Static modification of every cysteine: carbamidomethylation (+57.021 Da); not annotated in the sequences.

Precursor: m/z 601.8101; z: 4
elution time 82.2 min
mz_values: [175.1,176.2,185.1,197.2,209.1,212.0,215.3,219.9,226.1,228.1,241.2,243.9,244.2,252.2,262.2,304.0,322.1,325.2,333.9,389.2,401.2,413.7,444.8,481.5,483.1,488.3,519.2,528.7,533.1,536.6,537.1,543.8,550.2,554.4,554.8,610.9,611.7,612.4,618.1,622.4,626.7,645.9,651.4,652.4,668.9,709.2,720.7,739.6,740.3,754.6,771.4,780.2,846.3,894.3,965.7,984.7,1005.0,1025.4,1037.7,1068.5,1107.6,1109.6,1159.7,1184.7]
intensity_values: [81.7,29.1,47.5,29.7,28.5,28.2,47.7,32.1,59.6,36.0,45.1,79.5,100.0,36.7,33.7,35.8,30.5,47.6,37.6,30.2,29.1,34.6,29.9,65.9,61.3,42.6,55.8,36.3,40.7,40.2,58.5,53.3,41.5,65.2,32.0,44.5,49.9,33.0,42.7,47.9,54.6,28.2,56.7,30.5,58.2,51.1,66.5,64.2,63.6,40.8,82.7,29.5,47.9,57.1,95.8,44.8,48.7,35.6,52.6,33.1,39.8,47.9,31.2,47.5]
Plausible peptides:
1) APNLDKMADDLLAAADKYALER [0.99]
Modifications: none
Elemental formula: C104H170N28O35S
Theoretical neutral mass: 2403.2104 Da
Precursor error: +0.4 ppm
Explained intensity: 22%
Backbone bonds with an ion: 10 of 21
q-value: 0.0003
Protein: Speckle-type POZ protein (SPOP, O43791)
Protein positions: 263-284
Measured neutral mass: 2403.211 Da
Residues the ladder does not order: A1-L4, D5-L11, D16-K17
Fragment assignments:
- y1 +R, 175.1
- y2 +E, 304.0
- y3(2+) +L, 209.1
- y4 +A, 488.3
- y5 +Y, 651.4
- y7 +DK, 894.3
- y8 +A, 965.7
- y10 +AA, 1107.6
- y11(2+) +L, 610.9
- y18(2+), 1005.0
- b11, 1184.7
- b14(2+) +LAA, 720.7
- y5 13C, 652.4

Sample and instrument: Sample source (organism): Homo sapiens. Sample details: strain: U2OS; material: cell lysate immunoprecipitate; treatment: neocarzinostatin; time: 2 h; antibody: S2P-RNAPII; extract: immunoprecipitation, on-bead digestion. The sample was digested using trypsin. The measurements used Orbitrap Fusion Lumos as the mass spectrometer and HCD for fragmentation. Fragment masses are of low resolution, good to about 0.5 m/z.